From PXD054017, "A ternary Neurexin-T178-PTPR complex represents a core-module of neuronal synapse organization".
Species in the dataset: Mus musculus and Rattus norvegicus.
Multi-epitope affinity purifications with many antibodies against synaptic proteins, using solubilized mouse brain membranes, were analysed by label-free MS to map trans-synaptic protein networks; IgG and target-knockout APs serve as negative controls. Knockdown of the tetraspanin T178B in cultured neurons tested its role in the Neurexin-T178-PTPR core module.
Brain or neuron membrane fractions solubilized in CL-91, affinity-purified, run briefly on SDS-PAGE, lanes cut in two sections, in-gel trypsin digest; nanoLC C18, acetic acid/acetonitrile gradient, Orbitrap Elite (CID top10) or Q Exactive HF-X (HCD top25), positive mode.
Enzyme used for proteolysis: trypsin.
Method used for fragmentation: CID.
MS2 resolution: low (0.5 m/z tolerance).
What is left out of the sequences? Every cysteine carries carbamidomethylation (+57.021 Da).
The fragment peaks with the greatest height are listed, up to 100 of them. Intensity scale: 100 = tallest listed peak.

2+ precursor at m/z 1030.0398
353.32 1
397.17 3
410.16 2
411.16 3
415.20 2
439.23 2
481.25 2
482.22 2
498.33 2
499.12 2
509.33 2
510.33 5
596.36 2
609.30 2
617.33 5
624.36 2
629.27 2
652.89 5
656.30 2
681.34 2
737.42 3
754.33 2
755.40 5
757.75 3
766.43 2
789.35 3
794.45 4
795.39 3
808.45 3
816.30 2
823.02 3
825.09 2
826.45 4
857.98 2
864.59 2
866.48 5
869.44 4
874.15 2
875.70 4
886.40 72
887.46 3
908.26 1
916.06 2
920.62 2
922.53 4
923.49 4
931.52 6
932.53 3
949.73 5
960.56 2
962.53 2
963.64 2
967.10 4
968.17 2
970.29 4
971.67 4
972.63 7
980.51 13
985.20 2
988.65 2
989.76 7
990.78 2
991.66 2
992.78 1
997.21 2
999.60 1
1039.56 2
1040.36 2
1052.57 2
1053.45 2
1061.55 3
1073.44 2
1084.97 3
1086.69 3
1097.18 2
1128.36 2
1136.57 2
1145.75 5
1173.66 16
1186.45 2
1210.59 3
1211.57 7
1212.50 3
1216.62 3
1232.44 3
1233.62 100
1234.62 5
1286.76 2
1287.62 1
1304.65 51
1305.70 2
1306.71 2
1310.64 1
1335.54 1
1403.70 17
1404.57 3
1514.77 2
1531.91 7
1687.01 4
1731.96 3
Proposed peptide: DIVSLQVAPLHPCQQPTR, firm
Mods: only the fixed ones
Formula: C89H147N27O27S
Error: -1.5 ppm
Intensity explained: 66%
Bonds covered: 12 of 17
Precursor neutral mass: 2058.065 Da
Matched peaks: b4-H2O at 397.17, b5-H2O at 510.33, y10++ at 617.33, y5 at 629.27, y11++ at 652.89, b7-H2O at 737.42, b7 at 755.40, y6 at 789.35, b8-H2O at 808.45, y14++ at 823.02, b8 at 826.45, y15++ at 866.48, y7-NH3 at 869.44, y7 at 886.40, y7 isotope at 887.46, y16++ at 916.06, b9 at 923.49, y17++ at 972.63, y9 at 1136.57, a11 at 1145.75, b11 at 1173.66, y10-NH3 at 1216.62, y10 at 1233.62, y10 isotope at 1234.62, y11 at 1304.65, y11 isotope at 1305.70, y12 at 1403.70, y12 isotope at 1404.57, y13 at 1531.91, y15 at 1731.96